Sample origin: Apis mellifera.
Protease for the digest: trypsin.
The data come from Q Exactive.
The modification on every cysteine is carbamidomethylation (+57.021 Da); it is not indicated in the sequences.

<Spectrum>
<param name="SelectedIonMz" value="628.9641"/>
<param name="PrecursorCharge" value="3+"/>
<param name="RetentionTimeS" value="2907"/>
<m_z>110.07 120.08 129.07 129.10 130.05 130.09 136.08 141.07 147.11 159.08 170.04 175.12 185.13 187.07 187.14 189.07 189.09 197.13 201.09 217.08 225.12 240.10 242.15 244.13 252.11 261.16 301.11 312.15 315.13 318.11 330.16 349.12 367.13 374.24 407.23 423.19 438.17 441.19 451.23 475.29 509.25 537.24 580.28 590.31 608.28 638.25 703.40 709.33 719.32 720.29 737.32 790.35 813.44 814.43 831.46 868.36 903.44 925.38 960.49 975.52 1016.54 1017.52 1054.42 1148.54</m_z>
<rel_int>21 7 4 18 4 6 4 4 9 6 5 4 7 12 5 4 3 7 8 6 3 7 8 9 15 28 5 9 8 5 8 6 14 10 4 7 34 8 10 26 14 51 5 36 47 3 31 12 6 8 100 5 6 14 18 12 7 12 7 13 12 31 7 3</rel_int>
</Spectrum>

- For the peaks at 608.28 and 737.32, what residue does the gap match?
  A difference of 129.04 is observed; it matches glutamate (E), residue mass 129.04.

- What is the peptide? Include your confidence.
  HNDAVAEMGEQIDTLNK
Confidence: 99%
Alternatives: none close

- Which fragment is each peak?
  737.32 is b7 | 537.24 is b5 | 608.28 is b6 | 590.31 is y5 | 438.17 is b4 | 703.40 is y6 | 1017.52 is y9 | 261.16 is y2 | 475.29 is y4 | 110.07 is Imm-H | 831.46 is y7 | 129.10 is y1-H2O | 252.11 is b2 | 814.43 is y7-NH3 | 509.25 is a5 | 367.13 is b3 | 187.07 is int(DA) | 868.36 is b8 | 709.33 is a7 | 925.38 is b9 | 374.24 is y3 | 147.11 is y1 | 244.13 is y2-NH3 | 312.15 is int(IDT-H2O) | 201.09 is int(AE) | 315.13 is int(GEQ) | 242.15 is int(QI) | 720.29 is b7-NH3 | 330.16 is int(IDT) | 960.49 is y8 | 1054.42 is b10 | 349.12 is b3-H2O | 130.09 is y1-NH3 | 813.44 is y7-H2O | 159.08 is int(DA-CO) | 217.08 is int(DT) | 318.11 is int(EMG) | 301.11 is int(NDA) | 580.28 is a6 | 407.23 is y7-H2O^2 | 189.07 is int(MG) | 189.09 is int(DT-CO)